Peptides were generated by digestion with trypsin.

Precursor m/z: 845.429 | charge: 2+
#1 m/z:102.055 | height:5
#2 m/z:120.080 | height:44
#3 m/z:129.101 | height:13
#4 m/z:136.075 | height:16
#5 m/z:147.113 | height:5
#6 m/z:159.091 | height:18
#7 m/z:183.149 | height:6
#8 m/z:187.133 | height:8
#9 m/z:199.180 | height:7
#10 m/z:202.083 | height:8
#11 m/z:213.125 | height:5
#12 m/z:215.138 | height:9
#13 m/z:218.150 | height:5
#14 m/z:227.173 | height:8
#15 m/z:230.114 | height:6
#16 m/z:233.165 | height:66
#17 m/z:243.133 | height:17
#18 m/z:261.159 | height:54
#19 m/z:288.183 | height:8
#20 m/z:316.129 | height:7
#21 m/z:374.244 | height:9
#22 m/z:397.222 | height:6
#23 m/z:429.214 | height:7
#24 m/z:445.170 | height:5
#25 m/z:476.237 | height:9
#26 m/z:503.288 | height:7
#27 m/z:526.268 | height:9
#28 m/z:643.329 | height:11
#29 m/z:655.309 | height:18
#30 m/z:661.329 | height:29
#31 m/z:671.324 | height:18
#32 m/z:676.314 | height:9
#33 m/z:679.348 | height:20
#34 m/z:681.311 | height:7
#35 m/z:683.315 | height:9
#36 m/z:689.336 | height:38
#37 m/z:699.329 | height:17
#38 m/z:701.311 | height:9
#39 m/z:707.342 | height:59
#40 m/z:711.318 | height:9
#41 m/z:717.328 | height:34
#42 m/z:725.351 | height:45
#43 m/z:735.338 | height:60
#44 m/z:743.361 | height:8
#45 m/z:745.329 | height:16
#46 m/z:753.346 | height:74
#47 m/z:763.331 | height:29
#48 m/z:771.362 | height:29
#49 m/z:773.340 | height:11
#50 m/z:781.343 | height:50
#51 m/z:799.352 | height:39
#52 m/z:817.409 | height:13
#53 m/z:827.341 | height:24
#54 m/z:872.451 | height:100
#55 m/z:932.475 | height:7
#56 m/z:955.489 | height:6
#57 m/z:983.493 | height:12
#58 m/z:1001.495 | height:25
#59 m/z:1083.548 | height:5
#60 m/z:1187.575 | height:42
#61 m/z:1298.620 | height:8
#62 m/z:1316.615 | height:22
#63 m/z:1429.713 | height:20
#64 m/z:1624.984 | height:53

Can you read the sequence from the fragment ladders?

The precursor is at m/z 845.429, its charge is 2+, and its neutral mass is 1688.843 Da.

y ladder from the C-terminus, baseline water + proton = 19.018:
y1 147.113: +128.095 = K
y2 218.150: +71.037 = A
y4 476.237: +258.087 = a mass that would fit E + E
y? 872.451: +396.214 = a gap of unknown composition
y? 1001.495: +129.044 = E
y? 1187.575: +186.080 = W
y? 1316.615: +129.040 = E
y? 1429.713: +113.098 = L/I
The whole peptide (MH+) lies 260.14 above the last y ion, matching possibly F + L/I, or L/I + M(+15.99) (order not shown)

b ladder (N-terminus first), start = proton (1.007):
b2 261.159: +260.152 = possibly F + L/I (order not shown)
b3 374.244: +113.085 = L/I
b4 503.288: +129.044 = E

Together the steps give (260.152 Da)LEWE(396.214 Da)(258.087 Da)AK, with each open stretch written as its mass. L is written for L/I.

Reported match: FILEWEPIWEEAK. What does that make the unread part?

FI accounts for the 260.152 gap (calc. 260.152).
PIW accounts for the 396.214 gap (calc. 396.216).
EE accounts for the 258.087 gap (calc. 258.085).
The peptide's calculated mass is 1688.845 Da.

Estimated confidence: near certain
Fragment annotation: 102.055 [imm(E)] | 120.080 [imm(F)] | 129.101 [y1-H2O] | 147.113 [y1] | 159.091 [imm(W)] | 218.150 [y2] | 233.165 [a2] | 261.159 [b2] | 374.244 [b3] | 397.222 [int PIW] | 429.214 [int LEW] | 445.170 [int EWE] | 476.237 [y4] | 503.288 [b4] | 526.268 [int WEPI] | 655.309 [int PIWEE] | 872.451 [y7] | 1001.495 [y8] | 1187.575 [y9] | 1316.615 [y10] | 1429.713 [y11]